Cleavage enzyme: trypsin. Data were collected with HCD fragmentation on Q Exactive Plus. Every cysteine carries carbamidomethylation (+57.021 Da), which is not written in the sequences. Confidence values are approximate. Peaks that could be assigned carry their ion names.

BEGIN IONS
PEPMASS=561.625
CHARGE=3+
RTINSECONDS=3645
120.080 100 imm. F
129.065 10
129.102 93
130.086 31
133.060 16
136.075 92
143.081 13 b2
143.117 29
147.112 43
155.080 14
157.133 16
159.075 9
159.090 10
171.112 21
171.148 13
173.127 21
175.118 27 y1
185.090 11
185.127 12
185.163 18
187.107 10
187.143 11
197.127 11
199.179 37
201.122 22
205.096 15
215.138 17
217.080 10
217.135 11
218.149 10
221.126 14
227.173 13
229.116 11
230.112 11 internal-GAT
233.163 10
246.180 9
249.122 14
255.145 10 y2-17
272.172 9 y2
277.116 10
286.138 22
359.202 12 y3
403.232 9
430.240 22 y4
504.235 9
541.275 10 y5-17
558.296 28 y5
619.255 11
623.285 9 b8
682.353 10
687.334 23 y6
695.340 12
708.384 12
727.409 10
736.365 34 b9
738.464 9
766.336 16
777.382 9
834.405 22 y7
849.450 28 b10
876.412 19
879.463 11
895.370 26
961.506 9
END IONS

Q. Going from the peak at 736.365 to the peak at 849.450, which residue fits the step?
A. With a residue mass of 113.084, leucine or isoleucine (L/I) matches the gap of 113.085.

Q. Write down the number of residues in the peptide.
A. Its length is 17 residues.

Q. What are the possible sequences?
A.
1. AAGATHGGLIFEQASPR 0.99

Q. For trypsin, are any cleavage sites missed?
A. None.

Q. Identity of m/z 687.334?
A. It is y6 at m/z 687.334: the last 6 residues (EQASPR), charge 1+.

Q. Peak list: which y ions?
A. y1, y2, y3, y4, y5, y6 and y7.

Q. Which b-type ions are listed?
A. b2, b8, b9 and b10.